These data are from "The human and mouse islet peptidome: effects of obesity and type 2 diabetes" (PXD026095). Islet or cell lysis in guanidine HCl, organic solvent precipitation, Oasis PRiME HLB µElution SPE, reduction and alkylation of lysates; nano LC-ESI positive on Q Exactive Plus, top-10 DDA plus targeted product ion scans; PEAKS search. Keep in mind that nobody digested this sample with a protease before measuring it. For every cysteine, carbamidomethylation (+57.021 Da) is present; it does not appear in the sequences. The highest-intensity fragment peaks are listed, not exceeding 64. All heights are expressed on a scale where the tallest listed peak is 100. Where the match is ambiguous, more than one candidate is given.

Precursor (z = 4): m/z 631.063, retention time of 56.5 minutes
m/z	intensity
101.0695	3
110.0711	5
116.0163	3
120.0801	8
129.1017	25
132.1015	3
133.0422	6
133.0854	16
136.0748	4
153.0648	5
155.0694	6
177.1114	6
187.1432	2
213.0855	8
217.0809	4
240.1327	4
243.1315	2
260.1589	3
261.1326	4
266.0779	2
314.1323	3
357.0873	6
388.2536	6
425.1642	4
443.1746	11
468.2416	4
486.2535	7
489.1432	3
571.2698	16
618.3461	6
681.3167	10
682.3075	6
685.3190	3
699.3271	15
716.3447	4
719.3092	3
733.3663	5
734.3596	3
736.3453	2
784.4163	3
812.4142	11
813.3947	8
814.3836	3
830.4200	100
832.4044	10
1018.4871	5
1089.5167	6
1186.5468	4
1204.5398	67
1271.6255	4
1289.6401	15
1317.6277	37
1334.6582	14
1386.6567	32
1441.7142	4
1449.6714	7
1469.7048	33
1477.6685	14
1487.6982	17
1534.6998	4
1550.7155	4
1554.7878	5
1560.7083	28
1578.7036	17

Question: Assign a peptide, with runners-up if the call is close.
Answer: DEKLFTFHADICTLPDTEKQI
Conf.: 99%
Next best: nothing close

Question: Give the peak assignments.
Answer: 101.0695 imm. Q; 110.0711 imm. H; 120.0801 imm. F; 132.1015 y1; 133.0422 imm. C(cam); 213.0855 int PD; 217.0809 a2; 243.1315 y2-NH3; 260.1589 y2; 314.1323 int PDT; 388.2536 y3; 443.1746 int PDTE; 468.2416 b4-H2O; 486.2535 b4; 571.2698 int PDTEK; 618.3461 y5; 699.3271 int PDTEKQ; 716.3447 y6-NH3; 733.3663 y6; 734.3596 b6; 812.4142 y7-H2O; 813.3947 y7-NH3; 830.4200 y7; 1018.4871 b8; 1089.5167 b9; 1186.5468 b10-H2O; 1204.5398 b10; 1289.6401 a11; 1317.6277 b11; 1449.6714 a12; 1477.6685 b12; 1550.7155 a13; 1560.7083 b13-H2O; 1578.7036 b13

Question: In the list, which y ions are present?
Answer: y1, y2, y3, y5, y6 and y7.

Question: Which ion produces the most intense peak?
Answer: That peak, m/z 830.4200, is y7: the last 7 residues (PDTEKQI), charge 1+.

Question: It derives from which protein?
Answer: Albumin (ALB, P02769, Bos taurus), residues 526 to 546.